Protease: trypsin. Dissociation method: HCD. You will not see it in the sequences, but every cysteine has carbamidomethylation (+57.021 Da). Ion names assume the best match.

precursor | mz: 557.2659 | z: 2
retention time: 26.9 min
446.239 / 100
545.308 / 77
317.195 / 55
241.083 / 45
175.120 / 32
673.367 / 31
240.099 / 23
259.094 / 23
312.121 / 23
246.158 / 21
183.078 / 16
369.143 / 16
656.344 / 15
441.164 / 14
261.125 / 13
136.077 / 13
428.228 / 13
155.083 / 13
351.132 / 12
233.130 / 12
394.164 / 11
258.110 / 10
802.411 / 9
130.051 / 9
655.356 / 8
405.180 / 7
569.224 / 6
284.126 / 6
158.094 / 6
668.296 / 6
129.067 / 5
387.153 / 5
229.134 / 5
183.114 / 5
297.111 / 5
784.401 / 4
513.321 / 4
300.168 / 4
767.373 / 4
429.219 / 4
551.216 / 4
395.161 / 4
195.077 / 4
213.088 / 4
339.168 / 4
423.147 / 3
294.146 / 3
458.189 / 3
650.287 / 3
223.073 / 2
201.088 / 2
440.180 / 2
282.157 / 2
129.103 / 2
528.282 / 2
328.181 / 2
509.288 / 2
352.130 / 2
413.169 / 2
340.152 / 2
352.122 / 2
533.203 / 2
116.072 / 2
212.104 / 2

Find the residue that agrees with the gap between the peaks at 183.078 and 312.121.
gap=129.043; residue=glutamate (E); residue mass=129.043

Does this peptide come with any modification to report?
Yes. The peptide carries the following: cyclisation to pyroglutamate on the N-terminus.

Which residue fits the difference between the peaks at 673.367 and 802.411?
The two peaks differ by 129.044; this matches glutamate (E), residue mass 129.043.

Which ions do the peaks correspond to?
155.083: a2 | 158.094: y1-NH3 | 175.120: y1 | 183.078: b2 | 201.088: int. AE | 229.134: y2-NH3 | 240.099: int. EQ-H2O | 241.083: int. EE-H2O | 246.158: y2 | 258.110: int. EQ | 259.094: int. EE | 284.126: a3 | 300.168: y3-NH3 | 312.121: b3 | 317.195: y3 | 328.181: y6-H2O^2 | 369.143: int. EEQ-H2O | 387.153: int. EEQ | 413.169: a4 | 428.228: y4-H2O | 441.164: b4 | 446.239: y4 | 458.189: int. AEEQ | 528.282: y5-NH3 | 545.308: y5 | 551.216: b5-H2O | 569.224: b5 | 650.287: b6-H2O | 655.356: y6-H2O | 656.344: y6-NH3 | 668.296: b6 | 673.367: y6 | 784.401: y7-H2O | 802.411: y7

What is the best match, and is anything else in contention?
1. [Gln->pyro-Glu]-QAEEQVEAAR - very high